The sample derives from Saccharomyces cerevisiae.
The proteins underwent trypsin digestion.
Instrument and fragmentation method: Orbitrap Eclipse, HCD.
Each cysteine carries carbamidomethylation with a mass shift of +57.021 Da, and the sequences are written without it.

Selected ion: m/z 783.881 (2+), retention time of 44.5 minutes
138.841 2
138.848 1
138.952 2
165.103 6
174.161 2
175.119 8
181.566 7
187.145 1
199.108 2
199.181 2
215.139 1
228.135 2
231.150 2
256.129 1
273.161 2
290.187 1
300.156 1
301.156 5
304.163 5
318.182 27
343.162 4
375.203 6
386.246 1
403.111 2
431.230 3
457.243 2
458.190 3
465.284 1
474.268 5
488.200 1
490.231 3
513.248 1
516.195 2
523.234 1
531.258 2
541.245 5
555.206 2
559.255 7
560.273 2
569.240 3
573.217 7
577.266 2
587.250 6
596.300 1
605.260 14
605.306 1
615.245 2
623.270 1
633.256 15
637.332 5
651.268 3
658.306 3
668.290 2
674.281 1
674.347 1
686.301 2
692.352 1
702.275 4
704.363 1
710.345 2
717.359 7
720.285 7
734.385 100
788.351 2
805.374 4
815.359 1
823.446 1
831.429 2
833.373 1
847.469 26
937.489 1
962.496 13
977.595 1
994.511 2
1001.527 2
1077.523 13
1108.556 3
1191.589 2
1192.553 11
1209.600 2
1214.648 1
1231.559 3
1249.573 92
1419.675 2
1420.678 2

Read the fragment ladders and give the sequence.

Precursor neutral mass is 1565.747 Da (m/z 783.881, charge state 2+).

y-ion ladder, read starting at the C-terminus, from H2O plus a proton (19.018):
y1 175.119: +156.101 = R
y2 304.163: +129.044 = E
y ion 474.268: +170.105 = a gap that could be A + V, or G + L/I
y ion 637.332: +163.064 = Y
y ion 734.385: +97.053 = P
y ion 847.469: +113.084 = L/I
y ion 962.496: +115.027 = D
y ion 1077.523: +115.027 = D
y ion 1192.553: +115.030 = D
y ion 1249.573: +57.020 = G
y ion 1419.675: +170.102 = a gap that could be A + V, or G + L/I
Taking the last y ion from MH+ leaves 147.08 = F

b series, N-terminal residue first, counted from a proton (1.007):
b ion 318.182: +317.175 = a gap, left open
b ion 375.203: +57.021 = G
b ion 490.231: +115.028 = D
b ion 605.260: +115.029 = D
b ion 720.285: +115.025 = D
b ion 833.373: +113.088 = L/I

These steps get as far as F[170.102]GDDDLPY[170.105]ER, leaving the gaps open. L stands for leucine or isoleucine, which have the same mass.

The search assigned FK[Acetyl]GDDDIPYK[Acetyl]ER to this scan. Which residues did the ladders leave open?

K[Acetyl] accounts for the 170.102 gap (calc. 170.106).
K[Acetyl] accounts for the 170.105 gap (calc. 170.106).
The whole peptide comes to 1565.736 Da, against 1565.747 measured.

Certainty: probable
Fragment annotation: y1 175.119, internal-K[Acetyl]G 228.135, a2 290.187, internal-K[Acetyl]E 300.156, b2-NH3 301.156, y2 304.163, b2 318.182, internal-K[Acetyl]GD 343.162, b3 375.203, internal-GDDD 403.111, internal-PYK[Acetyl] 431.230, y3-NH3 457.243, internal-K[Acetyl]GDD 458.190, y3 474.268, b4 490.231, internal-PYK[Acetyl]E 560.273, a5 577.266, b5-H2O 587.250, b5 605.260, y4 637.332, b6-H2O 702.275, y11(2+) 710.345, y5-NH3 717.359, b6 720.285, y5 734.385, a7 805.374, b7-H2O 815.359, b7 833.373, y6 847.469, y7 962.496, y8 1077.523, y9 1192.553, y10-H2O 1231.559, y10 1249.573, y11 1419.675, y11+i 1420.678